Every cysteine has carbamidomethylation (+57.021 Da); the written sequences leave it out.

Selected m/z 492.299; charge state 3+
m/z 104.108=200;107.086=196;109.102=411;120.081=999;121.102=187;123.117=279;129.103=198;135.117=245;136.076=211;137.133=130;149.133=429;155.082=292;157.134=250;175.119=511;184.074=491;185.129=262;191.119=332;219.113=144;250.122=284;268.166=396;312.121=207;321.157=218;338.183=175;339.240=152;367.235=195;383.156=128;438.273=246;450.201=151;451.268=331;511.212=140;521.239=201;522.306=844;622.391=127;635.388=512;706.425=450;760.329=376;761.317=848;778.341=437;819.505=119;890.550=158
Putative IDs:
#1 FAPGLVALAIALYR (prob. 99%)
Modified residues: none | Calculated mass: 1473.8708 Da | Explained intensity: 53% | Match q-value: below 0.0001 | Species: Neurospora crassa | Observed mass: 1473.875 Da
Explained peaks:
175.119: y1 +R
338.183: y2 +Y
451.268: y3 +L
522.306: y4 +A
635.388: y5 +I
706.425: y6 +A
819.505: y7 +L
890.550: y8 +A
219.113: b2 +FA
321.157: y2-NH3
191.119: a2
155.082: PG internal
157.134: AL-CO internal
185.129: AL internal
268.166: PGL internal
367.235: PGLV internal
438.273: PGLVA internal
120.081: immonium F
136.076: immonium Y

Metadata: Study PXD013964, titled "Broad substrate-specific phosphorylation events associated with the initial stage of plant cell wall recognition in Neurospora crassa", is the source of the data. Sample organism: Neurospora crassa. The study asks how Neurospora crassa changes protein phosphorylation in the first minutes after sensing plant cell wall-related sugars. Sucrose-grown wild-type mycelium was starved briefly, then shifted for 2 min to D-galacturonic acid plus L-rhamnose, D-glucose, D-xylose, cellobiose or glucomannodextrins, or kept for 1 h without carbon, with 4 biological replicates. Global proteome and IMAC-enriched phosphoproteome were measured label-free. Sample details: strain: FGSC 2489; genotype: wild type; medium: Vogel's salts, pre-grown on 2% sucrose; treatment: D-galacturonic acid + L-rhamnose; dose: 1 mM each; time: 2 minute. Digestion: trypsin. Instrument = Q Exactive.